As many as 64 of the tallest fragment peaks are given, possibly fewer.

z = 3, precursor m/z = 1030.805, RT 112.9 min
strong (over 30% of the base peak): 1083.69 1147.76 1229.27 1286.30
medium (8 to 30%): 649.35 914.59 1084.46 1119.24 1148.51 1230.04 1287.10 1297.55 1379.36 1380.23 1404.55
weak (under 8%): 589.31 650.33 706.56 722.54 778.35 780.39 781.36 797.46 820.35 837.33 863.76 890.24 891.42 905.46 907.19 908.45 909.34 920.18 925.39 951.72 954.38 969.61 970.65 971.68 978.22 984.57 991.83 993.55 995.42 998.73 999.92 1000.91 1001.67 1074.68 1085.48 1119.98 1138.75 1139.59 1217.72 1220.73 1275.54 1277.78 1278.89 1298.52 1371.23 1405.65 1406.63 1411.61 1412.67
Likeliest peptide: GYIWNYGALPQTWENPDH(cam)IEPSTGC(cam)K
Certainty: 0.75
Runners-up: GYIWNYGALPQTWENPD(cam)HIEPSTGC(cam)K [0.15]
The peaks do not settle the modification site.
Neutral mass: 3089.393 Da
Fragment ions under the best match: y6 = 649.35, y7 = 778.35, y11 = 1297.55, y12 = 1411.61, y15++ = 914.59, y18++ = 1083.69, y19++ = 1119.24, y20++ = 1147.76, y21++ = 1229.27, y22++ = 1286.30, y23++ = 1379.36, b6 = 797.46, b8 = 925.39, b6-NH3 = 780.39, b8-NH3 = 908.45, y6 M+1 = 650.33, b6-NH3 M+1 = 781.36, b8-NH3 M+1 = 909.34, y11 M+1 = 1298.52, y12 M+1 = 1412.67

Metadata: The biological material was derived from Drosophila melanogaster. Conditions of this sample: material: whole larvae; genotype: act-Gal4, Gal80ts > UAS-Ihog-RFP; treatment: RFP-Trap pull-down of Ihog-RFP; time: 18 h transgene expression; extract: RFP-Trap immunoprecipitate. Enzyme used for proteolysis: trypsin. Recorded with CID fragmentation (instrument: LTQ Orbitrap Velos). Fragment m/z values are accurate only to about 0.5.